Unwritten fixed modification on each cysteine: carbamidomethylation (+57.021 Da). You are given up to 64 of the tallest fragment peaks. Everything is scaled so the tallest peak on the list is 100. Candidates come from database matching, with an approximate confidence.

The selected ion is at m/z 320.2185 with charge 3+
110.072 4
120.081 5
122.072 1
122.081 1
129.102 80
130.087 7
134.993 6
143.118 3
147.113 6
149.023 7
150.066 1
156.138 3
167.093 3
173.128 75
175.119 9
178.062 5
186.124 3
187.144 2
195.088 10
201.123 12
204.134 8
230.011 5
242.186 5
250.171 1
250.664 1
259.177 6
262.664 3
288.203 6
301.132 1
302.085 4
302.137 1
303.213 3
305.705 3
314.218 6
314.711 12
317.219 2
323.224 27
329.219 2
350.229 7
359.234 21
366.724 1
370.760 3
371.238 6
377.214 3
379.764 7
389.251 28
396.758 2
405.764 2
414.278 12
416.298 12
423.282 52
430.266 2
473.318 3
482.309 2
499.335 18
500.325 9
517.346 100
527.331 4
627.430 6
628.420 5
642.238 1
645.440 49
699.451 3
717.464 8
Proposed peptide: ISLKTLRK (firm)
PTMs: none
Formula: C43H83N13O11
Mass error: +0.2 ppm
Bond coverage: 7 of 7
From protein: Suppressor of cytokine signaling 6 (SOCS6, O14544)
Taxon: Homo sapiens
Stretches of unproven order: none
Labelled peaks:
129.102 → y1-18
130.087 → y1-17
147.113 → y1
173.128 → a2
201.123 → b2
242.186 → internal LK
250.171 → y4-18^2
250.664 → y4-17^2
259.177 → y4^2
303.213 → y2
314.218 → precursor-18^3
314.711 → y5-17^2
323.224 → y5^2
329.219 → internal SLK
370.760 → y6-18^2
371.238 → internal TLR
379.764 → y6^2
414.278 → y7-18^2
416.298 → y3
423.282 → y7^2
430.266 → internal SLKT
499.335 → y4-18
517.346 → y4
627.430 → y5-18
628.420 → y5-17
645.440 → y5

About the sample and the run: The sample was sourced from Homo sapiens. Protease used: trypsin. The peptide ions were fragmented by HCD.